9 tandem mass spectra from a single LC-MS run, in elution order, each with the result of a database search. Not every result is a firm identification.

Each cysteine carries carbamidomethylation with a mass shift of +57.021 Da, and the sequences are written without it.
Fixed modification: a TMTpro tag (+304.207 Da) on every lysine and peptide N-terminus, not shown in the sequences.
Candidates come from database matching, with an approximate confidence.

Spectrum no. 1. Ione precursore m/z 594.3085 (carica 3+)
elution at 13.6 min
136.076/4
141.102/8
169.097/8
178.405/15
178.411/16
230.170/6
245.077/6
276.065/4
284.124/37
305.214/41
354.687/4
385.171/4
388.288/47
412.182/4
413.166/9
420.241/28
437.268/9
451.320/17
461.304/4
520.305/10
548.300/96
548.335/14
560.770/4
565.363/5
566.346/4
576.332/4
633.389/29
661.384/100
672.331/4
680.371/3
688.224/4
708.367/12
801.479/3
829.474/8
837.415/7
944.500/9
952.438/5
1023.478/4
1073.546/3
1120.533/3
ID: DQLPADECN(-nh3)K
Assignment confidence: leaning
Neutral mass: 1779.904 Da
Matched peaks:
141.10,internal-PA-CO
169.10,internal-PA
245.08,internal-DE
284.12,internal-PAD
305.21,intact tag
354.69,y3²⁺
413.17,internal-PADE
420.24,b1
451.32,y1
520.31,a2
548.30,b2
548.34,y2
560.77,y7²⁺
633.39,a3
661.38,b3
672.33,y9-H2O²⁺
708.37,y3
801.48,a5
829.47,b5
837.42,y4
944.50,b6
952.44,y5
1023.48,y6
1073.55,b7
1120.53,y7

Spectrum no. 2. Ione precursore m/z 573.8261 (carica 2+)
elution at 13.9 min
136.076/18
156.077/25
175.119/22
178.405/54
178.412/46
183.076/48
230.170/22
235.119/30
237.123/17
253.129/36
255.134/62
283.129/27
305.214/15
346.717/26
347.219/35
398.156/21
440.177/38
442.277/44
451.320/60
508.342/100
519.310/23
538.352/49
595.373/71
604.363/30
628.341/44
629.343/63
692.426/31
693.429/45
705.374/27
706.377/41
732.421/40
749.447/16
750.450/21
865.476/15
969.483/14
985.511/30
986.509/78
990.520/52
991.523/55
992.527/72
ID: VDGEPLGR
Assignment confidence: tentative
Neutral mass: 1145.638 Da
Matched peaks:
175.12,y1
305.21,intact tag
442.28,y4
519.31,b2
628.34,y6
705.37,b4

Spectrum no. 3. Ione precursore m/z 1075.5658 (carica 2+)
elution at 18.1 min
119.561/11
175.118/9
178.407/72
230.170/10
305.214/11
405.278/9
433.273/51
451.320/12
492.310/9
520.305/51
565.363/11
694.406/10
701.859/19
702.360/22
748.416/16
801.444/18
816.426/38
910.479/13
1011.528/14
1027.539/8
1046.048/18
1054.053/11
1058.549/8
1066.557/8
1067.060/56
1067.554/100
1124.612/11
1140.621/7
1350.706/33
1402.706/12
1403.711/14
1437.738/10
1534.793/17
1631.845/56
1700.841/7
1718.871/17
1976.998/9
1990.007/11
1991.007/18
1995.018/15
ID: QISDGEREELNLTANR via the M+1 peak
Assignment confidence: leaning
Neutral mass: 2149.117 Da (M+1 peak)
Matched peaks:
175.12,y1
305.21,intact tag
405.28,a1
433.27,b1
748.42,b4
801.44,y7
1066.56,precursor-NH3²⁺
1067.06,precursor-NH3²⁺ iso1
1067.55,precursor-NH3²⁺ iso2

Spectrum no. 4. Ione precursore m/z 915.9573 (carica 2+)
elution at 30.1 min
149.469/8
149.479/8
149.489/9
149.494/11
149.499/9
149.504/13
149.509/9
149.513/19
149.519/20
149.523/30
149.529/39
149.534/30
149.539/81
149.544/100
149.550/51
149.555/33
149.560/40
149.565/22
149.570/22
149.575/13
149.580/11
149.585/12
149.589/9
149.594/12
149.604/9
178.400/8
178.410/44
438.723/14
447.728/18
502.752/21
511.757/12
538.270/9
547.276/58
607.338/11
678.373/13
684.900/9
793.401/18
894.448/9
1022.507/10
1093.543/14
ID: SGSAADTQAVADAVTY
Assignment confidence: fairly confident
PTMs: only the fixed ones
Calculated monoisotopic mass: 1829.8968 Da
Neutral mass: 1829.900 Da
Peptide ends: one end was not made by the enzyme
Matched peaks:
607.34,b4
678.37,b5
793.40,b6
894.45,b7
1022.51,b8
1093.54,b9

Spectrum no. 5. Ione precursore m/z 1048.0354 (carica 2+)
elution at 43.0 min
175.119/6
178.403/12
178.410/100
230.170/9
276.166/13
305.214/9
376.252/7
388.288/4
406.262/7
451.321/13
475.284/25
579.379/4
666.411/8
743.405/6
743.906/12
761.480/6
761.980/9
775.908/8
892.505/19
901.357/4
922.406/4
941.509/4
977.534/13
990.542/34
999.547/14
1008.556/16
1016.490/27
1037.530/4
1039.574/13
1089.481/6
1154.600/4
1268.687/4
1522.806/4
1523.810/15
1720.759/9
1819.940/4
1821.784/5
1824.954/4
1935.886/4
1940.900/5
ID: TS(ph)PASLDFPESQK
Assignment confidence: confident
PTMs: phosphorylation on S2
Calculated monoisotopic mass: 2094.0531 Da
Neutral mass: 2094.056 Da
Matched peaks:
305.21,intact tag
406.26,b1
451.32,y1
475.28,b2-H3PO4
579.38,y2
666.41,y3
892.51,y5
1039.57,y6
1154.60,y7
1522.81,y11

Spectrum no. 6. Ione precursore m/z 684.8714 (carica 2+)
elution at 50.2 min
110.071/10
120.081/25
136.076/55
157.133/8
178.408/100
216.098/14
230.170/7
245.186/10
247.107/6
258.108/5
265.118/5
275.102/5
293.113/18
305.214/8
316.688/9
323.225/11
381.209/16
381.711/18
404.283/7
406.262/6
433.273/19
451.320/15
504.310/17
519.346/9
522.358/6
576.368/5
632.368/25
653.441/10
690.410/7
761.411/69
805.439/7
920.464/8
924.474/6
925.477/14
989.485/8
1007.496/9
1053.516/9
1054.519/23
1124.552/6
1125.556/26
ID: QAQEYEALL
Assignment confidence: confident
PTMs: only the fixed ones
Calculated monoisotopic mass: 1367.7257 Da
Neutral mass: 1367.728 Da
Peptide ends: one end was not made by the enzyme
Matched peaks:
136.08,imm. Y
245.19,y2
305.21,intact tag
433.27,b1
504.31,b2
632.37,b3
761.41,b4
924.47,b5
1053.52,b6
1124.55,b7

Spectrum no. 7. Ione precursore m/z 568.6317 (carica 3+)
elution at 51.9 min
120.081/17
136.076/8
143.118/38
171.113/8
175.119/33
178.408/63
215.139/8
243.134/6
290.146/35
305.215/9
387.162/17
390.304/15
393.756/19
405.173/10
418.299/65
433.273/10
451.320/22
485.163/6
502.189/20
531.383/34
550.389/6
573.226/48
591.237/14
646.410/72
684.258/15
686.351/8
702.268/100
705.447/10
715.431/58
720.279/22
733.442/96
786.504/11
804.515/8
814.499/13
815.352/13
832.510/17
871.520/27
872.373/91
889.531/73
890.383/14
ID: unknown
Neutral mass: 1702.873 Da

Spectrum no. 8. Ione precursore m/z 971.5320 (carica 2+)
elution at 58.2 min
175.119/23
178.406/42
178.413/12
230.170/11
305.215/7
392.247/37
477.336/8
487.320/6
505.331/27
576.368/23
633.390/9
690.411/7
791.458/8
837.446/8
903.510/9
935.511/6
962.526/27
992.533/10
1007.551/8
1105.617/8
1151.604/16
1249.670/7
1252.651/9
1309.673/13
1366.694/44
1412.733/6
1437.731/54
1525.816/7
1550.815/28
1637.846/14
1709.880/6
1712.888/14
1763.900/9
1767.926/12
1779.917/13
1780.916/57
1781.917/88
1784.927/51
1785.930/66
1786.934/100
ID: SIAGGTGSGLGSYLLER
Assignment confidence: confident
PTMs: only the fixed ones
Calculated monoisotopic mass: 1941.0492 Da
Neutral mass: 1941.049 Da
Peptide ends: one end was not made by the enzyme
Matched peaks:
175.12,y1
305.22,intact tag
392.25,b1
477.34,a2
487.32,b2-H2O
505.33,b2
576.37,b3
633.39,b4
690.41,b5
791.46,b6
837.45,y7
935.51,b8
962.53,precursor-H2O²⁺
992.53,b9
1007.55,y9
1105.62,b10
1151.60,y11
1249.67,b12
1252.65,y12
1309.67,y13
1366.69,y14
1412.73,b13
1437.73,y15
1525.82,b14
1550.82,y16

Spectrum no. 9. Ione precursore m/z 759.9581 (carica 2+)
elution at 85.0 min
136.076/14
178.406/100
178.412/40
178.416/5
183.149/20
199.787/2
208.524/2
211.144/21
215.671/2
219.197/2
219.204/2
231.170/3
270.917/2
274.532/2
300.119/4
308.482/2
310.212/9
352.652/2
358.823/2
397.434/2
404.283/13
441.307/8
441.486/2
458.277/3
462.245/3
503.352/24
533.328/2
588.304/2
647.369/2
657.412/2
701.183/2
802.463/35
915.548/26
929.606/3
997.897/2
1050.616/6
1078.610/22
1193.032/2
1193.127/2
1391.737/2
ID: VVPSDLYPLVL
Assignment confidence: confident
PTMs: only the fixed ones
Calculated monoisotopic mass: 1517.9030 Da
Neutral mass: 1517.902 Da
Peptide ends: one end was not made by the enzyme
Matched peaks:
136.08,imm. Y
231.17,y2
300.12,internal-PSD
310.21,internal-PLV
404.28,b1
441.31,y4
503.35,b2
802.46,b5
915.55,b6
1050.62,a7
1078.61,b7

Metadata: Sampled organism(s): Homo sapiens. The digest was prepared with trypsin. These are HCD spectra acquired on Orbitrap Fusion Lumos.